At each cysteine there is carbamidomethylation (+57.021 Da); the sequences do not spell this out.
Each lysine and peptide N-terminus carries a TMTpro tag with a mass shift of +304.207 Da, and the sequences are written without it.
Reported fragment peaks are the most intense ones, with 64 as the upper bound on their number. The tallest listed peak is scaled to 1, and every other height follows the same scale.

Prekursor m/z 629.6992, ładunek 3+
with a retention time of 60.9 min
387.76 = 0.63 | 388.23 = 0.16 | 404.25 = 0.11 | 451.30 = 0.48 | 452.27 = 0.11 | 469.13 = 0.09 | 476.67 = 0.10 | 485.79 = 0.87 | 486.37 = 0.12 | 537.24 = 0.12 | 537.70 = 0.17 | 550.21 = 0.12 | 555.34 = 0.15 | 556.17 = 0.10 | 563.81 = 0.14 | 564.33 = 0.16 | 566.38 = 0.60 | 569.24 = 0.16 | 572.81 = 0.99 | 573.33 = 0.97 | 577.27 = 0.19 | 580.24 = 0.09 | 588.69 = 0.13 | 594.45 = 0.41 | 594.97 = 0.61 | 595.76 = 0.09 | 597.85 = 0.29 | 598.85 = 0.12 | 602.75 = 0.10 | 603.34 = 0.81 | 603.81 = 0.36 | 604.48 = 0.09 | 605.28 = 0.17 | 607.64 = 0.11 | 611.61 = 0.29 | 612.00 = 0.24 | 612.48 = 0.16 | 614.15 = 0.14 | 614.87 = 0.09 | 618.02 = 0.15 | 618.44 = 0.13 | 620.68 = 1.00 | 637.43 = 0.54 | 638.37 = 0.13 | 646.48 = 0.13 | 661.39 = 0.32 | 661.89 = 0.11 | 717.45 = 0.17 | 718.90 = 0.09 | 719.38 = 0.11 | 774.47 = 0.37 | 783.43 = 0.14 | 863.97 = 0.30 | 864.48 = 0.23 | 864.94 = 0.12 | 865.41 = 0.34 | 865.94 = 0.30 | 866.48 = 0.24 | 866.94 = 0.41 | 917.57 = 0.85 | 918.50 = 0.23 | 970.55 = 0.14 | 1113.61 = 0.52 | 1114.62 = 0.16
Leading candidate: VELAAEPVHADK (0.99)
Modifications: only the fixed ones
Theoretical neutral mass: 1886.0759 Da
Mass error: -0.0 ppm
Intensity explained: 37%
Taxon: Streptomyces formicae
Measured neutral mass: 1886.076 Da
Stretches of unproven order: E2-L3, A5-E6, P7-V8
Matched peaks: 485.79 y6++ | 917.57 b6+ | 387.76 y4++ | 566.38 y2+ | 637.43 y3+ | 1113.61 b8+ | 451.30 y1+ | 774.47 y4+ | 661.39 b10++ | 918.50 b6+ isotope | 717.45 b4+ | 1114.62 b8+ isotope | 970.55 y6+ | 646.48 b3+ | 638.37 y3+ isotope | 618.44 a3+ | 719.38 b11++ | 452.27 y1+ isotope | 404.25 b1+

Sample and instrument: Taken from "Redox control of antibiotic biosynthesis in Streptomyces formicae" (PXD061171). Derived from Streptomyces formicae. Experimental condition: material: whole-cell biomass; medium: SFM agar; time: 5 days growth. The proteins had been digested by trypsin. Acquisition details: instrument Orbitrap Eclipse, fragmentation CID. Fragment m/z values are accurate only to about 0.5.